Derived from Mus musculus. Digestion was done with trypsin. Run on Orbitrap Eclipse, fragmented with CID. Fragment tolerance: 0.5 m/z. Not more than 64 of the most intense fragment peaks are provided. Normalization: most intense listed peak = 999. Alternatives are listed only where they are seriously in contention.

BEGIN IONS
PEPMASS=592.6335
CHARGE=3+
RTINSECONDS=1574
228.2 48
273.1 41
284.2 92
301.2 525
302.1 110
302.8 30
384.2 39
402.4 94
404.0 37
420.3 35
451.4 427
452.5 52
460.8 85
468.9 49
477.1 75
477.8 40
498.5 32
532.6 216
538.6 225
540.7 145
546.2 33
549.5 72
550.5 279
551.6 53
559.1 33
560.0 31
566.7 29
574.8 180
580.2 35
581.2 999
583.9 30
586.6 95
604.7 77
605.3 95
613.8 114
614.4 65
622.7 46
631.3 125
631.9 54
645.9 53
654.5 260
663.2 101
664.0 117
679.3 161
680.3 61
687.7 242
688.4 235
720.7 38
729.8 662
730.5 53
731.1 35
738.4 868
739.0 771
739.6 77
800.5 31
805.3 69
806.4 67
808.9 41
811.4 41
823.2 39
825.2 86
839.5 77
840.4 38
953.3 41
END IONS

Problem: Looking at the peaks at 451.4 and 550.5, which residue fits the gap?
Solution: Taking the difference yields 99.1, in agreement with valine (V), residue mass 99.1.

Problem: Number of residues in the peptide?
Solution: 12 residues.

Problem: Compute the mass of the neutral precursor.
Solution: 1774.879 Da, i.e. (m/z − 1.00728) × 3.

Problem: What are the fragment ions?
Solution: 451.4 -> y1; 550.5 -> y2; 839.5 -> y4; 420.3 -> y4 2+; 574.8 -> y7 2+; 631.3 -> y8 2+; 687.7 -> y9 2+; 738.4 -> y10 2+; 538.6 -> y11 3+; 301.2 -> b2; 613.8 -> b10 2+; 663.2 -> b11 2+; 284.2 -> b2-NH3; 384.2 -> b3-H2O; 654.5 -> b11-H2O 2+; 273.1 -> a2; 452.5 -> y1 isotope; 551.6 -> y2 isotope; 840.4 -> y4 isotope

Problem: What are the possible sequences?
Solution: YHTINGHNC(+57.02)EVK(+304.21)
Estimated confidence: firm, 99%

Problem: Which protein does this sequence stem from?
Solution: Heterogeneous nuclear ribonucleoprotein A3 (Hnrnpa3, Q8BG05), residues 188 to 199 (other genes whose proteins hold it: 1).

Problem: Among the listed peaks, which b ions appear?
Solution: b2, b10 and b11.

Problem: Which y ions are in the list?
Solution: y1, y2, y4, y7, y8, y9, y10 and y11.

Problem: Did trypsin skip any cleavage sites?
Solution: No.